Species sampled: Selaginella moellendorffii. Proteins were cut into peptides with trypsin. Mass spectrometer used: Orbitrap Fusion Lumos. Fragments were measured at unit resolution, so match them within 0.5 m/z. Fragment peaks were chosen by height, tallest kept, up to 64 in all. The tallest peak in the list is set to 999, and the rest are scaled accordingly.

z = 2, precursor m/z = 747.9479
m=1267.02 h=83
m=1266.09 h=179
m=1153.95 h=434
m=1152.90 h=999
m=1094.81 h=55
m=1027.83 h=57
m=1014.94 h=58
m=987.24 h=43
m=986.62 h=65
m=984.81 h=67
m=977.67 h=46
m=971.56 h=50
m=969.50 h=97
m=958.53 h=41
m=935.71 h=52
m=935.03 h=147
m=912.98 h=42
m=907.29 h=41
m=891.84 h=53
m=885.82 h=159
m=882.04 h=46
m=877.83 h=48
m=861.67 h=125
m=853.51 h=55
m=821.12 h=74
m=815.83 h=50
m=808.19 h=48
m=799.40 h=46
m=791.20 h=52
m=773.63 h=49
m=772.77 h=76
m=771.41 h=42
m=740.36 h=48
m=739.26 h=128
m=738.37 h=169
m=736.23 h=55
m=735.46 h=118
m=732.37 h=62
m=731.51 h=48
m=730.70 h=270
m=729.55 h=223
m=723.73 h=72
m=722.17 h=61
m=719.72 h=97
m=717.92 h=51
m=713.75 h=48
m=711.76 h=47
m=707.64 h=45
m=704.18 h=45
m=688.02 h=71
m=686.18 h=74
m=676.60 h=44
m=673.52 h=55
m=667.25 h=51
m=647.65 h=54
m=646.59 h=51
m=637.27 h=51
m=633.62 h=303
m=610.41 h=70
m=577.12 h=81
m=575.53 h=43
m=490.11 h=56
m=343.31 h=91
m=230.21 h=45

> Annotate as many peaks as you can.
* 230.21 = b2
* 343.31 = b3
* 577.12 = y10²⁺
* 633.62 = y11²⁺
* 723.73 = b7
* 772.77 = y6
* 773.63 = y6+i
* 885.82 = y7
* 984.81 = y8
* 1094.81 = b10
* 1152.90 = y10
* 1153.95 = y10+i
* 1266.09 = y11
* 1267.02 = y11+i

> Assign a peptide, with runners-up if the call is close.
- TQLPAVIEELLLR [confident]

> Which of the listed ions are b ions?
b2, b3, b7 and b10.